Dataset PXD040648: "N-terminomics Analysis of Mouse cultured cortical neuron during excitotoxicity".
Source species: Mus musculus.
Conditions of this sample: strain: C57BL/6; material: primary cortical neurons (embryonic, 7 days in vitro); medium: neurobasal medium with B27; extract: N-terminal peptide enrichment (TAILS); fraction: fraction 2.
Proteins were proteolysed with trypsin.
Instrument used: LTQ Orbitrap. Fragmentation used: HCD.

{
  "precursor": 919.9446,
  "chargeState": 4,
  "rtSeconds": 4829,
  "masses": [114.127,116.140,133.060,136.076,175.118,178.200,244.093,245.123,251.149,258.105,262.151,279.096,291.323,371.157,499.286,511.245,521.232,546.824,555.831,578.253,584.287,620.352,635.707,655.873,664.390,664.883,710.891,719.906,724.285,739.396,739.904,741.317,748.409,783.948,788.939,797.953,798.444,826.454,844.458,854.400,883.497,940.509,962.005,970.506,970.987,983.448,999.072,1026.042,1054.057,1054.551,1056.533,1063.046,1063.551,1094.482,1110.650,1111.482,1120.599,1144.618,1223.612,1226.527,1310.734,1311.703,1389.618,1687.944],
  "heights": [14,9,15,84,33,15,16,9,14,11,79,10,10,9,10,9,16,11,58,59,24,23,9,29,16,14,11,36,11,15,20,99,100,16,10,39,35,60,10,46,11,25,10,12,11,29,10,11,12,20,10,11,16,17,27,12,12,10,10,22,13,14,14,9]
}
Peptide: EIQGK[Dimethyl]K[Dimethyl]AALDEAQGVGLDSTGYYDQEIYGGSDSR [0.75]
Measured neutral mass: 3675.749 Da
Fragment annotation:
- b14(2+), 748.409
- y7, 741.317
- Y immonium, 136.076
- y2, 262.151
- b16(2+), 826.454
- y6, 578.253
- b10(2+), 555.831
- y8, 854.400
- b15(2+), 797.953
- b13(2+), 719.906
- y1, 175.118
- y9, 983.448
- b12(2+), 655.873
- b10, 1110.650
- b18(2+), 940.509
- b11(2+), 620.352
- y11, 1226.527
- b21-17(2+), 1054.551
- b14-17(2+), 739.904
- y10-17, 1094.482
- y5, 521.232
- int DQ, 244.093
- b14-18(2+), 739.396
- b12, 1310.734
- b21-18(2+), 1054.057
- b13-18(2+), 710.891
- b20-17(2+), 1026.042
- b10-18(2+), 546.824
- y7-17, 724.285
- int YD, 279.096
- b15-18(2+), 788.939
- y7(2+), 371.157
- y2-17, 245.123